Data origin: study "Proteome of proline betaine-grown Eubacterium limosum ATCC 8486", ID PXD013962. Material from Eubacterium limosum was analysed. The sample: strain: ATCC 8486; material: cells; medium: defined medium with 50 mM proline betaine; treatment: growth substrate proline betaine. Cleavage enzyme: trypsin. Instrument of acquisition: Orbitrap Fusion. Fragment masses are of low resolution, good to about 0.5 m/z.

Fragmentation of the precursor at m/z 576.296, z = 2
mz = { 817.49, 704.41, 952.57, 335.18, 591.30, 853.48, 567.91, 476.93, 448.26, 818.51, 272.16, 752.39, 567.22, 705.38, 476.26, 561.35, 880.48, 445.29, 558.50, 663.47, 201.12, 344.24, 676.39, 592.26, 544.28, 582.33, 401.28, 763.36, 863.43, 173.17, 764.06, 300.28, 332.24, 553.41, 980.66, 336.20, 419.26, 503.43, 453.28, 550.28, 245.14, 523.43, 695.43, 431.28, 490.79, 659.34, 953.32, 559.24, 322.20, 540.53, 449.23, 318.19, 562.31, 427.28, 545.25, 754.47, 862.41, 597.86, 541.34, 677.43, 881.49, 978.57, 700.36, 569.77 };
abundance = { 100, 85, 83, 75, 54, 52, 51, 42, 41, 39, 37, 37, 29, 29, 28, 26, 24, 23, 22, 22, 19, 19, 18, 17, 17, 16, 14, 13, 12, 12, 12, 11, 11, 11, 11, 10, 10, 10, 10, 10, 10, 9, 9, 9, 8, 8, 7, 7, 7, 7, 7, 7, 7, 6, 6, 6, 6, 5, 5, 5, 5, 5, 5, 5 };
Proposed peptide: NGYLLDGFPR
Posterior probability: 99%
Modifications: none
Chemical formula: C53H78N14O15
Matched intensity: 55%
Protein: Adenylate kinase (adk, A0AAC9QT25)
Protein positions: 79-88
Organism: Eubacterium limosum
Observed mass: 1150.577 Da
Ions assigned: y7 (817.49), y6 (704.41), b3 (335.18), y5 (591.30), b4 (448.26), y7 isotope (818.51), y2 (272.16), p-H2O^2+ (567.22), y6 isotope (705.38), y4 (476.26), b5 (561.35), b8 (880.48), b6 (676.39), y5 isotope (592.26), b5-NH3 (544.28), y3-H2O (401.28), b8-NH3 (863.43), y8 (980.66), y3 (419.26), b4-NH3 (431.28), y8^2+ (490.79), b6-NH3 (659.34), b4 isotope (449.23), b3-NH3 (318.19), b5 isotope (562.31), b5-NH3 isotope (545.25), b8-H2O (862.41), b6 isotope (677.43), b8 isotope (881.49)